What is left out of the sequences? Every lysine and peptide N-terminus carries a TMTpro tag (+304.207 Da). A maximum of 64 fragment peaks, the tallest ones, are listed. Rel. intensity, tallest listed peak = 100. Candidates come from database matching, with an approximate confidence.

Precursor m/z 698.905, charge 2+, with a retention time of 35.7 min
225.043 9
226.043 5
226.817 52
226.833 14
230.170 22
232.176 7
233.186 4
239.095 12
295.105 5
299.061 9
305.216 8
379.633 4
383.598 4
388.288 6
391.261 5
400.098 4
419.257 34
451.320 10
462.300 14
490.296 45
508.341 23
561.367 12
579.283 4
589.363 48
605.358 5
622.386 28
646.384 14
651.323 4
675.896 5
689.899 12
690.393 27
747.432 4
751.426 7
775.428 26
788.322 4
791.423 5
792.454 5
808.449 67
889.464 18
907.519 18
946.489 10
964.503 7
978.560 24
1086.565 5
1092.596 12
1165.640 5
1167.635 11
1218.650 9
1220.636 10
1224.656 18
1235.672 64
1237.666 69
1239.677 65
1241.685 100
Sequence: NAVGENGK - 99%
Calculated monoisotopic mass: 1395.7967 Da; Explained intensity: 46%; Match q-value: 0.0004; Precursor neutral mass: 1395.795 Da
Identified fragments:
225.043 9 ?
226.043 5 ?
226.817 52 ?
226.833 14 ?
230.170 22 ?
232.176 7 ?
233.186 4 ?
239.095 12 ?
295.105 5 ?
299.061 9 ?
305.216 8 intact tag
379.633 4 ?
383.598 4 ?
388.288 6 ?
391.261 5 a(1)
400.098 4 ?
419.257 34 b(1)
451.320 10 y(1)
462.300 14 a(2)
490.296 45 b(2)
508.341 23 y(2)
561.367 12 a(3)
579.283 4 ?
589.363 48 b(3)
605.358 5 y(3)-NH3
622.386 28 y(3)
646.384 14 b(4)
651.323 4 ?
675.896 5 ?
689.899 12 prec-H2O^2+
690.393 27 prec-NH3^2+
747.432 4 a(5)
751.426 7 y(4)
775.428 26 b(5)
788.322 4 ?
791.423 5 y(5)-NH3
792.454 5 ?
808.449 67 y(5)
889.464 18 b(6)
907.519 18 y(6)
946.489 10 b(7)
964.503 7 ?
978.560 24 y(7)
1086.565 5 ?
1092.596 12 ?
1165.640 5 ?
1167.635 11 ?
1218.650 9 ?
1220.636 10 ?
1224.656 18 ?
1235.672 64 ?
1237.666 69 ?
1239.677 65 ?
1241.685 100 ?

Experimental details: The protease used was trypsin. Spectra from Orbitrap Fusion Lumos.